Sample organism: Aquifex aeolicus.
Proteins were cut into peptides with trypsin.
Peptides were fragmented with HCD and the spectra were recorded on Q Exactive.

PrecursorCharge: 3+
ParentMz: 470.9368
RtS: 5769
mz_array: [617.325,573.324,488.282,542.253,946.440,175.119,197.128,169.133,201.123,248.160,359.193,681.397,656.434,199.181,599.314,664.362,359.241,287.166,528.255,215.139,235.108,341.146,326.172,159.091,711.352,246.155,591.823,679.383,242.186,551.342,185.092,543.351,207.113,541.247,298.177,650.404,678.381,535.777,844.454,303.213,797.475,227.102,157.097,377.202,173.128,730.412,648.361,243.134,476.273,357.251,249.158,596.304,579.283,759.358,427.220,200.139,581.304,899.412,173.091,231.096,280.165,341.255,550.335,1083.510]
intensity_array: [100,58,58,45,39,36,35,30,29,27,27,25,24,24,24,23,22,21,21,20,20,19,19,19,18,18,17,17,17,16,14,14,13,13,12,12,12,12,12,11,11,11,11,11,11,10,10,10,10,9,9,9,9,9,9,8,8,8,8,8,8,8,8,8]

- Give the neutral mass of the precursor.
  M = (m/z − 1.00728) × 3 = 1409.789 Da.

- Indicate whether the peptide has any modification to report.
  None to report.

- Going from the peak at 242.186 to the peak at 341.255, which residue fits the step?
  The gap equals 99.069 and corresponds to valine (V), which has a residue mass of 99.068.

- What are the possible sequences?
  IKVPENIEEIAR
Conf.: 0.99

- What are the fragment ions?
  175.119 is y1 | 242.186 is b2 | 246.155 is y2 | 326.172 is internal-VPE | 341.146 is internal-PEN | 341.255 is b3 | 359.241 is y3 | 488.282 is y4 | 535.777 is y9^2 | 599.314 is y5-H2O | 617.325 is y5 | 664.362 is b6-NH3 | 681.397 is b6 | 730.412 is y6 | 844.454 is y7